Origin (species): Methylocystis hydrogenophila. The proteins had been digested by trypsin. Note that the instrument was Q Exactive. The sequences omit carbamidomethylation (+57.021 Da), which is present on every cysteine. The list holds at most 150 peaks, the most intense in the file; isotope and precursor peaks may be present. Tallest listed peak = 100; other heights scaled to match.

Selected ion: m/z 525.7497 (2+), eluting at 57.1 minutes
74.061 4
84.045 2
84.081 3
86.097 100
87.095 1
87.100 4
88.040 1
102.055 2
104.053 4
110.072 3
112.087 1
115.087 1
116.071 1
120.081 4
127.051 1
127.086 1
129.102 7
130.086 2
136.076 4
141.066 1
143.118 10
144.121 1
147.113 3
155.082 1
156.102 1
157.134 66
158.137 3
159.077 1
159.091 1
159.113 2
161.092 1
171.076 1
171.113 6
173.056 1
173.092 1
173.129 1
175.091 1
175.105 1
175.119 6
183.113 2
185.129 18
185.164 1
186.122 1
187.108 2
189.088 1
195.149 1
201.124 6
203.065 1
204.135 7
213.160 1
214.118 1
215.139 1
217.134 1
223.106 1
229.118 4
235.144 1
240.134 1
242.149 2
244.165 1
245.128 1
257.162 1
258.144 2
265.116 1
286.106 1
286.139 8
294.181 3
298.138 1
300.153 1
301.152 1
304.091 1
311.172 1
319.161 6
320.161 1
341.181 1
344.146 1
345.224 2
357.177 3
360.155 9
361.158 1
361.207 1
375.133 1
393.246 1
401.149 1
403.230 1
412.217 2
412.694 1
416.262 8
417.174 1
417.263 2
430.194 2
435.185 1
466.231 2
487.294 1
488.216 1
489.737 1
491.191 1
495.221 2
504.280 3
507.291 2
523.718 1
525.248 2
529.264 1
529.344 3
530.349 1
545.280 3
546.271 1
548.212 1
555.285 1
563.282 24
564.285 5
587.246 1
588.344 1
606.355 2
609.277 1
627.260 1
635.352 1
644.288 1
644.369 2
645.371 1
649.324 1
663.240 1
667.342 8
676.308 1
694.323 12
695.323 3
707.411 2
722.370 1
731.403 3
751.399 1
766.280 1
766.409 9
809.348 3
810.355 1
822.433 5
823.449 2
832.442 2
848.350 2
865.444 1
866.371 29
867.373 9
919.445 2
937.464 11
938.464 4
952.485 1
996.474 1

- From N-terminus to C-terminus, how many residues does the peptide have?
  Length: 10 residues.

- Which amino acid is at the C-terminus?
  Lysine, K.

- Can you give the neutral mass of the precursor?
  Computed: 1049.485 Da. Method: (m/z − 1.00728) × 2.

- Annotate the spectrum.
  147.11 = y1 +K, 204.14 = y2 +G, 319.16 = y3 +D, 466.23 = y4 +F, 563.28 = y5 +P, 694.32 = y6 +M, 809.35 = y7 +D, 866.37 = y8 +G, 185.13 = b2 +AL, 242.15 = b3 +G, 357.18 = b4 +D, 488.22 = b5 +M, 129.10 = y1-H2O, 130.09 = y1-NH3, 186.12 = y2-H2O, 187.11 = y2-NH3, 301.15 = y3-H2O, 676.31 = y6-H2O, 157.13 = a2, 143.12 = internal LG-CO, 171.11 = internal LG, 173.06 = internal GD, 217.13 = internal PF-CO, 245.13 = internal PF, 286.14 = internal LGD, 360.16 = internal PFD, 401.15 = internal GDMP, 417.17 = internal PFDG, 84.08 = Imm-K-NH3, 86.10 = Imm-L/I, 88.04 = Imm-D, 104.05 = Imm-M, 120.08 = Imm-F, 87.10 = Imm-L/I isotope, 144.12 = internal LG-CO isotope, 158.14 = a2 isotope, 320.16 = y3 isotope, 361.16 = internal PFD isotope, 564.29 = y5 isotope, 695.32 = y6 isotope, 810.36 = y7 isotope, 867.37 = y8 isotope

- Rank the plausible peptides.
  ALGDMPFDGK (prob. 99%)
Looks chimeric with: IDDTVNVFK (2+, m/z 525.78): 229.12 = b2, 294.18 = y2, 344.15 = b3, 507.29 = y4, 707.41 = y6, 822.43 = y7, 937.46 = y8